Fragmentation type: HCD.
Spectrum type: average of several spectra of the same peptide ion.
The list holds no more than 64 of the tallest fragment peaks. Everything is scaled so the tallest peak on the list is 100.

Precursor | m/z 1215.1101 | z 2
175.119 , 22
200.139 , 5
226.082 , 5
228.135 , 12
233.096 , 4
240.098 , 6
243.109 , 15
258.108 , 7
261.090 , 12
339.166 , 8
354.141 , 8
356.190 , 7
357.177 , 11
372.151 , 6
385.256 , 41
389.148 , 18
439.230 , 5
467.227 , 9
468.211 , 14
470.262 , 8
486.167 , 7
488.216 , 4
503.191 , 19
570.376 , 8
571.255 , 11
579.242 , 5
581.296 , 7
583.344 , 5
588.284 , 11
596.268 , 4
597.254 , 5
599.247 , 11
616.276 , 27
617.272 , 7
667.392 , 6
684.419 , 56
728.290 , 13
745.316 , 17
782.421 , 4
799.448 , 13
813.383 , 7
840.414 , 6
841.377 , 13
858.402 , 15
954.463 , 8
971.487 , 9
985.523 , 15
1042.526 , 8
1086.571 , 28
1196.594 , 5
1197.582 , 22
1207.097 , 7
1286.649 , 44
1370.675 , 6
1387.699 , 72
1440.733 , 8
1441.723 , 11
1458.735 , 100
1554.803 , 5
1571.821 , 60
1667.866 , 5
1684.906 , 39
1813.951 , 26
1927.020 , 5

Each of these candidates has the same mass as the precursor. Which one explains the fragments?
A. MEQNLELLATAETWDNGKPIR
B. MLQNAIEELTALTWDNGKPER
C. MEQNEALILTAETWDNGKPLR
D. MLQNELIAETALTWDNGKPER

The answer is A, MEQNLELLATAETWDNGKPIR. Ion matches (b and y): 22 for A, 4 for B, 14 for C and 6 for D.

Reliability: confident, 99%
Fragment annotation: y1+ at 175.119; y3+ at 385.256; y5+ at 570.376; y6+ at 684.419; y7+ at 799.448; y8+ at 985.523; y9+ at 1086.571; y11+ at 1286.649; y12+ at 1387.699; y13+ at 1458.735; y14+ at 1571.821; y15+ at 1684.906; y16+ at 1813.951; y17+ at 1927.020; b2+ at 261.090; b3+ at 389.148; b4+ at 503.191; b5+ at 616.276; b6+ at 745.316; b7+ at 858.402; b8+ at 971.487; b9+ at 1042.526; y6-NH3+ at 667.392; y7-NH3+ at 782.421; y12-NH3+ at 1370.675; y13-H2O+ at 1440.733; y14-NH3+ at 1554.803; y15-NH3+ at 1667.866; b4-NH3+ at 486.167; b5-NH3+ at 599.247; b6-NH3+ at 728.290; b7-NH3+ at 841.377; b8-NH3+ at 954.463; b11-H2O+ at 1196.594; b11-NH3+ at 1197.582; a2+ at 233.096; a5+ at 588.284; NL-CO internal at 200.139; NL internal at 228.135; EQ-H2O internal at 240.098; QN internal at 243.109; EQ internal at 258.108; NLE-H2O internal at 339.166; EQN-H2O internal at 354.141; QNL internal at 356.190; NLE internal at 357.177; EQN internal at 372.151; NLEL internal at 470.262; AETW internal at 488.216; b5+ isotope at 617.272; y13-H2O+ isotope at 1441.723